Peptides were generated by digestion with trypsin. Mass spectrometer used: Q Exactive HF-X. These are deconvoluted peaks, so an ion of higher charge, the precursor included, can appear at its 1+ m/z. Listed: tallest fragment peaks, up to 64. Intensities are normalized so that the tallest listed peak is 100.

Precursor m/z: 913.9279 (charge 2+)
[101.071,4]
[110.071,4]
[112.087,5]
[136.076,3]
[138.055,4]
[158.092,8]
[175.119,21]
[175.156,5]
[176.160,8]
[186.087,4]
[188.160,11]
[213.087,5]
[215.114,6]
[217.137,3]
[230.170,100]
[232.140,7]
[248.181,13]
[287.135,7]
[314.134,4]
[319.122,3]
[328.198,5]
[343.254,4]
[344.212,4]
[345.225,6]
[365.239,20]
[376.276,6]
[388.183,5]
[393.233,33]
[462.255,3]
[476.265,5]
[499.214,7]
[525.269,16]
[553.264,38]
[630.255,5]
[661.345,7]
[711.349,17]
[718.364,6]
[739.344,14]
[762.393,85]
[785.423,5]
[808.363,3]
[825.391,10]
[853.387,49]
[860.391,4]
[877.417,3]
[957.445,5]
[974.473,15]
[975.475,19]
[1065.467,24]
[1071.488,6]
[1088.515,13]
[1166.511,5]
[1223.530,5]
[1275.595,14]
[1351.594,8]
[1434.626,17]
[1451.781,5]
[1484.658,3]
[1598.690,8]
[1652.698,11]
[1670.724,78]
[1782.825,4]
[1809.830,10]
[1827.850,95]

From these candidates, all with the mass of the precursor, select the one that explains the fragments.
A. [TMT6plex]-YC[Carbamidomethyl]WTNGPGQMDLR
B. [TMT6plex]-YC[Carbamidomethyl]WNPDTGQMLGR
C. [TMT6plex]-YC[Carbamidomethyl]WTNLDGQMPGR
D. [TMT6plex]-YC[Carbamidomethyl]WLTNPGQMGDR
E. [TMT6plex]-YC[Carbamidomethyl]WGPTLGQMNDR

Option: B; peptide: [TMT6plex]-YC[Carbamidomethyl]WNPDTGQMLGR.

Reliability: 0.99
Fragment annotation:
mz,ion
101.071,immonium Q
112.087,immonium R-NH3
136.076,immonium Y
158.092,y1-NH3+
175.119,y1+
186.087,internal-GQ
213.087,internal-PD
215.114,y2-NH3+
230.170,whole tag
232.140,y2+
287.135,internal-TGQ
314.134,internal-PDT
328.198,y3-NH3+
345.225,y3+
365.239,a1+
393.233,b1+
476.265,y4+
499.214,internal-PDTGQ
525.269,a2+
553.264,b2+
630.255,internal-PDTGQM
661.345,y6+
711.349,a3+
739.344,b3+
762.393,y7+
825.391,a4+
853.387,b4+
860.391,y8-NH3+
877.417,y8+
957.445,y9-NH3+
974.473,y9+
1065.467,b6+
1071.488,y10-NH3+
1088.515,y10+
1166.511,b7+
1223.530,b8+
1351.594,b9+
1434.626,y12+